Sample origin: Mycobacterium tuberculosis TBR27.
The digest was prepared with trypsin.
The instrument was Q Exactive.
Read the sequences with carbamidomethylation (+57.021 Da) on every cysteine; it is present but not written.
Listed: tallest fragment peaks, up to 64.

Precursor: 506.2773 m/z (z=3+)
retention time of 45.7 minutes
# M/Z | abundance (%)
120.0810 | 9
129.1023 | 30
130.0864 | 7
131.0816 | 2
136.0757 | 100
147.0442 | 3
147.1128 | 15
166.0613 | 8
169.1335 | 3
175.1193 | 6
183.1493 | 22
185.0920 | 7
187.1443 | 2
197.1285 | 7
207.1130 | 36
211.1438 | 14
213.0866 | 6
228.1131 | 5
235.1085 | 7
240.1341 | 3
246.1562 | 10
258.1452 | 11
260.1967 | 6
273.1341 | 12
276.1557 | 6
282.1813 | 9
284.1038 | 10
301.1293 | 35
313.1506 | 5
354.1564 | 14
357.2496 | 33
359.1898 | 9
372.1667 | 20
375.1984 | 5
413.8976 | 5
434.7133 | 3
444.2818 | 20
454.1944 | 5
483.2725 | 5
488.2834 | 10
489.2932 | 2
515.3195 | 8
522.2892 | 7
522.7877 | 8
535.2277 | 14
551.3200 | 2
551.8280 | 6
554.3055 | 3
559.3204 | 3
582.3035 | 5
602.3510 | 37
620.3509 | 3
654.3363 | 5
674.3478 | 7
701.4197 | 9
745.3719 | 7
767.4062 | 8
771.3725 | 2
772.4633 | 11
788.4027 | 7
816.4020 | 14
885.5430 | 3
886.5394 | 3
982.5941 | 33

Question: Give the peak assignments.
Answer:
* 147.1128 = y1
* 260.1967 = y2
* 357.2496 = y3
* 444.2818 = y4
* 515.3195 = y5
* 602.3510 = y6
* 701.4197 = y7
* 772.4633 = y8
* 885.5430 = y9
* 982.5941 = y10
* 235.1085 = b2
* 535.2277 = b4
* 745.3719 = b6
* 816.4020 = b7
* 129.1023 = y1-H2O
* 130.0864 = y1-NH3
* 551.3200 = y11-H2O++
* 207.1130 = a2
* 788.4027 = a7
* 183.1493 = int(PL-CO)
* 185.0920 = int(SP)
* 211.1438 = int(PL)
* 240.1341 = int(AVS-H2O)
* 258.1452 = int(AVS)
* 273.1341 = int(YH-CO)
* 282.1813 = int(PLA)
* 301.1293 = int(YH)
* 372.1667 = int(AYH)
* 136.0757 = immonium Y
* 886.5394 = y9 isotope

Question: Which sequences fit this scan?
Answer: YAYHPLAVSASPIK (firm)

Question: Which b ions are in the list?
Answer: b2, b4, b6 and b7.

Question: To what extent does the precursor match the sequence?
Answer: Calculated m/z 506.2768 implies an error of +1.0 ppm.

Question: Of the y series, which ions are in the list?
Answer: y1, y2, y3, y4, y5, y6, y7, y8, y9 and y10.

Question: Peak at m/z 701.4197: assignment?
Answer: m/z 701.4197 is labelled y7, which refers to the last 7 residues (VSASPIK), charge 1+.